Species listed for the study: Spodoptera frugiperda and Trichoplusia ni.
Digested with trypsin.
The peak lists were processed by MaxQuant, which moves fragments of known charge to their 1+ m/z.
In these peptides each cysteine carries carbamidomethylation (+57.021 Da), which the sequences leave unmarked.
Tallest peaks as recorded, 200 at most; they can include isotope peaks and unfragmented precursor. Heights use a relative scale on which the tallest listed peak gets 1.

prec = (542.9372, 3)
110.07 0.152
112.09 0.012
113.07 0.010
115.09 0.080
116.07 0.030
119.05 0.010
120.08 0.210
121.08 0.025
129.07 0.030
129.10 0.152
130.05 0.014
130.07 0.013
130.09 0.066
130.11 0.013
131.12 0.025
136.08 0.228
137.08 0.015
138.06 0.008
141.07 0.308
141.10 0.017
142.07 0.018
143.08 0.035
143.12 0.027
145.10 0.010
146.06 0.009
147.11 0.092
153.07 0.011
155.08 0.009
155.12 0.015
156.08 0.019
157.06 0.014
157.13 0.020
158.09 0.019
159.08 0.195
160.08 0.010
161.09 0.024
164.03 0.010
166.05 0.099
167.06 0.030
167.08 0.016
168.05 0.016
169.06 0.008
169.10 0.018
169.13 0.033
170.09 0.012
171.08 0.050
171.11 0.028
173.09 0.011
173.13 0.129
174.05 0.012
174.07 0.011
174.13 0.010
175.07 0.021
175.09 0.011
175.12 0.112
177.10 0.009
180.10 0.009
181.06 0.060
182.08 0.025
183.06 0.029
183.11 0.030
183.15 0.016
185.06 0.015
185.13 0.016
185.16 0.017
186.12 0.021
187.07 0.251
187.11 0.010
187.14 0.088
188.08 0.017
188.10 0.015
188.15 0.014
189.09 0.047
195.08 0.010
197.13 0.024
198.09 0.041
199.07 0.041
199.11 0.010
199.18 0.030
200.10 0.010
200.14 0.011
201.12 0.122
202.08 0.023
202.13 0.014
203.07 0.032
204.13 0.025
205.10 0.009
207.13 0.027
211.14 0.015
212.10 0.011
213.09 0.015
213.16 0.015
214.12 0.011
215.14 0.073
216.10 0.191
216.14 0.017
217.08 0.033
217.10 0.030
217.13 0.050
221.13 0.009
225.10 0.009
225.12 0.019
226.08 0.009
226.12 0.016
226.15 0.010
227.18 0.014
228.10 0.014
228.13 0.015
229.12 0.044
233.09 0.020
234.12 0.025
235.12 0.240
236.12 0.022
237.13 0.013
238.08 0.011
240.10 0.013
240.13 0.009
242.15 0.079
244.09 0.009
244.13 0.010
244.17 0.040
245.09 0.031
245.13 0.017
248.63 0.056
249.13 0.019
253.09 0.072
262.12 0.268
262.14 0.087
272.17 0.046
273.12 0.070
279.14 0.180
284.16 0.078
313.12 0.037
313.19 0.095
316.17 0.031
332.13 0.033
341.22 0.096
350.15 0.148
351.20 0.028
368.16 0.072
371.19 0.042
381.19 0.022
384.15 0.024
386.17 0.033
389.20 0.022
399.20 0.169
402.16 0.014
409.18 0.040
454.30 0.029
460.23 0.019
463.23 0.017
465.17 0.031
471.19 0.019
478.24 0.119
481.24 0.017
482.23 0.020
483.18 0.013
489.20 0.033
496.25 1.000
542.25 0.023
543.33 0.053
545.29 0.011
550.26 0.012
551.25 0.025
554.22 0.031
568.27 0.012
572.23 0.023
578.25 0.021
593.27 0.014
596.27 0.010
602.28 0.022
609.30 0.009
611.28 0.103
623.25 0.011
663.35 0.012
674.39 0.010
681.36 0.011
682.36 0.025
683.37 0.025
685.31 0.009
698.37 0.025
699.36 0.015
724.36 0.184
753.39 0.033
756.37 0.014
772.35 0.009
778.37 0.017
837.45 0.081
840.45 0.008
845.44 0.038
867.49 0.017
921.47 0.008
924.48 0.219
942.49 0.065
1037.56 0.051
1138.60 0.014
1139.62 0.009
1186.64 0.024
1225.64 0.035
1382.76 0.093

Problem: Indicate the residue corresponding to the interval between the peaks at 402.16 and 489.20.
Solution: Peak-to-peak difference 87.04; matches serine (S), residue mass 87.03.

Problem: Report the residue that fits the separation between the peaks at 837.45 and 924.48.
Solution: Taking the difference yields 87.03, in agreement with serine (S), residue mass 87.03.

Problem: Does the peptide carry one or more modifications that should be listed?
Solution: No.

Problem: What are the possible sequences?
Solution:
* ADSQSTLSILDPHDK	confident

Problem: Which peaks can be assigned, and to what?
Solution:
496.25	y4
187.07	b2
924.48	y8
159.08	a2
724.36	y6
399.20	y3
110.07	imm H
129.10	y1-H2O
350.15	internal DPH
478.24	y4-H2O
611.28	y5
147.11	y1
262.14	y2
837.45	y7
130.09	y1-NH3
248.63	y4^2
1037.56	y9
1225.64	y11
489.20	b5
384.15	b4-H2O
572.23	b6-H2O
389.20	internal STLS
381.19	y3-H2O
471.19	b5-H2O
188.08	b2 13C
463.23	internal LDPH
1138.60	y10
593.27	y5-H2O
402.16	b4
160.08	a2 13C
200.10	y3^2
244.13	y2-H2O
685.31	b7-H2O
772.35	b8-H2O
169.06	b2-H2O